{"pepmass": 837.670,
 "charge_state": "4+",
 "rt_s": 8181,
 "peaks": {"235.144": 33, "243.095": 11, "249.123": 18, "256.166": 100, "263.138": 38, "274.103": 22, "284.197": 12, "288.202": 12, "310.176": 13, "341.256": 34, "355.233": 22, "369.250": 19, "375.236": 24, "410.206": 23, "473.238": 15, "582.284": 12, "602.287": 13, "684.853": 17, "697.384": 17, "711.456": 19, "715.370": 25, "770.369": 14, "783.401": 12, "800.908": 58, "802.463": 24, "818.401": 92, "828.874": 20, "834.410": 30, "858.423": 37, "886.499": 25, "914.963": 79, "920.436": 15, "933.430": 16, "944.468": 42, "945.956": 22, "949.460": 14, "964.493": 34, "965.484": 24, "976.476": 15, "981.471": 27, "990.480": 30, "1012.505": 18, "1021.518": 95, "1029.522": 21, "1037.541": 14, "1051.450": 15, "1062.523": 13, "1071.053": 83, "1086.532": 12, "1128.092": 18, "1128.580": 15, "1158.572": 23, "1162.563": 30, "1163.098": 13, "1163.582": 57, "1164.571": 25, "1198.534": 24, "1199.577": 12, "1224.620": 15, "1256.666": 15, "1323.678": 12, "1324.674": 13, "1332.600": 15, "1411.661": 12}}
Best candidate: LRLTDETDPTIHM(ox)QPGSAPLESNLLEYYK, probability 90%
Modified residues: oxidation on M13
Explained intensity: 20%
Bonds covered: 10 of 28
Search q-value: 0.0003
Protein match: S5 DRBM domain-containing protein (sel-1, G5EFG0)
Species: Caenorhabditis elegans
Order taken from the database: L1-D8, P9-M13, P15-A18, P19-L20, S22-L24, Y28-K29
Explained peaks:
y2 310.176
y3 473.238
y4 602.287
y11^2+ 684.853
y5 715.370
b13^2+ 770.369
y14-H2O^2+ 783.401
b14^2+ 834.410
b8 944.468
b17-H2O^2+ 945.956
b18-H2O^2+ 981.471
b18^2+ 990.480
y8-NH3 1012.505
y8 1029.522
b20-H2O^2+ 1086.532
y9 1158.572

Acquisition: Species in the dataset: Caenorhabditis elegans and Homo sapiens. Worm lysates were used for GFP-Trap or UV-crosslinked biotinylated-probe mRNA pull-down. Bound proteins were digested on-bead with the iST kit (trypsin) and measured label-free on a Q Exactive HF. Digested with trypsin. Instrument and fragmentation method: Q Exactive HF, HCD.